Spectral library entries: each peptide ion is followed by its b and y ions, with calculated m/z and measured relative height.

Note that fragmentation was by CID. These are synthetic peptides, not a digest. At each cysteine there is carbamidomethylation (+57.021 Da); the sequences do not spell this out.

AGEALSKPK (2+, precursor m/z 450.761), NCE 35
129.07 9 b2
147.11 1 y1
230.15 1 y4²⁺
244.17 2 y2
258.11 1 b3
286.69 1 y5²⁺
322.21 1 y6²⁺
329.15 4 b4
329.18 4 b7²⁺
372.26 2 y3
377.71 2 b8²⁺
415.24 2 y8²⁺
442.23 16 b5
459.29 1 y4
529.26 1 b6
572.38 6 y5
643.41 1 y6
657.36 3 b7
754.41 3 b8
772.46 100 y7

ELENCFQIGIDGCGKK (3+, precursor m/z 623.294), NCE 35
243.13 1 b2
275.14 2 y5²⁺
275.21 2 y2
332.66 5 y6²⁺
372.18 1 b3
389.20 2 y7²⁺
417.71 10 y8²⁺
474.25 6 y9²⁺
486.22 2 b4
492.26 2 y4
538.28 10 y10²⁺
549.28 4 y5
611.82 100 y11²⁺
646.25 1 b5
664.31 2 y6
691.83 37 y12²⁺
748.85 91 y13²⁺
777.39 2 y7
813.37 29 y14²⁺
834.41 2 y8
861.38 4 b15²⁺
869.92 1 y15²⁺
921.38 1 b7
947.50 1 y9
1034.46 1 b8
1075.56 1 y10
1091.48 1 b9
1376.62 1 b12

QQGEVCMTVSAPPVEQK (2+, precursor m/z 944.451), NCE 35
275.17 1 y2
314.15 1 b3
404.21 3 y3
428.23 1 y8²⁺
443.19 2 b4
503.28 1 y4
528.29 1 y10²⁺
542.26 4 b5
600.34 3 y5
673.83 1 y12²⁺
697.39 100 y6
723.36 2 y13²⁺
768.43 16 y7
787.88 4 y14²⁺
816.39 6 y15²⁺
833.33 3 b7
855.46 33 y8
880.42 11 y16²⁺
934.38 2 b8
954.53 5 y9
1033.44 8 b9
1055.57 10 y10
1120.48 5 b10
1186.61 7 y11
1191.51 14 b11
1288.57 1 b12
1346.64 11 y12
1385.62 1 b13
1445.71 3 y13
1484.69 3 b14
1574.76 1 y14
1613.73 1 b15
1631.78 3 y15
1741.79 1 b16